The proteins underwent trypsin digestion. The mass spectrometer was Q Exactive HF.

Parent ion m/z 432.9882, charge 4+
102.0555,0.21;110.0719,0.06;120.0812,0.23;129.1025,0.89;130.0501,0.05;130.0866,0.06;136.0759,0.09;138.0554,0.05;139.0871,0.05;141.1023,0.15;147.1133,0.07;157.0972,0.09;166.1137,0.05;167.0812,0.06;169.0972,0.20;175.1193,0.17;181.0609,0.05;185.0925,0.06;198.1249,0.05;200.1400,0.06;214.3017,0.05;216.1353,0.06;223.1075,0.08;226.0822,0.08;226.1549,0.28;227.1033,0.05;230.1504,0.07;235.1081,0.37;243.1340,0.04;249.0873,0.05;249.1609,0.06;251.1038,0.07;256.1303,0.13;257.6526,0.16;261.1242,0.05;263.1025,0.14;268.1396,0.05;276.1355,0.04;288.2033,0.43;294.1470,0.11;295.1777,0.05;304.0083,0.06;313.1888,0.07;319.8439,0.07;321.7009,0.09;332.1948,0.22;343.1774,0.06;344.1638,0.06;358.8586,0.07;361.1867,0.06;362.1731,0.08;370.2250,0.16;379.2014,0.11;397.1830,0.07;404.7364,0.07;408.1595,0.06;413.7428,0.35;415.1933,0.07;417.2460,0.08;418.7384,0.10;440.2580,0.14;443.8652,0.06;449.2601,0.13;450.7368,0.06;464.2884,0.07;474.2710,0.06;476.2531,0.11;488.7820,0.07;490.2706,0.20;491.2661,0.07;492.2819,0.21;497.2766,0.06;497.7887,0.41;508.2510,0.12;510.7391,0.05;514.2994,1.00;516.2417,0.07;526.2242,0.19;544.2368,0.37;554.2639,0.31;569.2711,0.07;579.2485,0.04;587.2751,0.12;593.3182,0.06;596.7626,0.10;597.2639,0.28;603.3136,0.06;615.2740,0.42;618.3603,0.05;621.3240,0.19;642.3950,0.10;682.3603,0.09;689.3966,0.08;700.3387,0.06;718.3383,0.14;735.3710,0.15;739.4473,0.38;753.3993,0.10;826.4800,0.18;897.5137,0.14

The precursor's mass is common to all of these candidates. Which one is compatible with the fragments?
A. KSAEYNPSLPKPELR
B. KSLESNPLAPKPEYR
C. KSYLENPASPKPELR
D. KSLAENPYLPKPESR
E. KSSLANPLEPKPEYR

Option: C; peptide: KSYLENPASPKPELR.

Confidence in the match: 99%
Interpreted peaks:
102.0555 → Imm-E
136.0759 → Imm-Y
141.1023 → int. PA-28
157.0972 → int. SP-28
167.0812 → int. SP-18
169.0972 → int. PA
175.1193 → y1
185.0925 → int. SP
198.1249 → b2-18
216.1353 → b2
223.1075 → int. SY-28
226.1549 → int. PK
227.1033 → int. PE
243.1340 → int. LE
251.1038 → int. SY
256.1303 → int. PAS
257.6526 → y4^2+
288.2033 → y2
313.1888 → y5-17^2+
321.7009 → y5^2+
332.1948 → y9^3+
361.1867 → b3-18
362.1731 → b3-17
370.2250 → y6^2+
379.2014 → b3
404.7364 → y7-18^2+
413.7428 → y7^2+
417.2460 → y3
440.2580 → y8-18^2+
449.2601 → y8^2+
464.2884 → a4
474.2710 → b4-18
488.7820 → y9-18^2+
492.2819 → b4
497.2766 → y4-17
497.7887 → y9^2+
514.2994 → y4
603.3136 → b5-18
621.3240 → b5
642.3950 → y5
718.3383 → b6-17
735.3710 → b6
739.4473 → y6
826.4800 → y7
897.5137 → y8
Likely also present: EREEAVDFAKPYM(ox)K (4+, m/z 432.96): y1 147.1133, y2 294.1470, b3 415.1933, b4 544.2368, y4 554.2639, b5 615.2740, y5 682.3603, y6 753.3993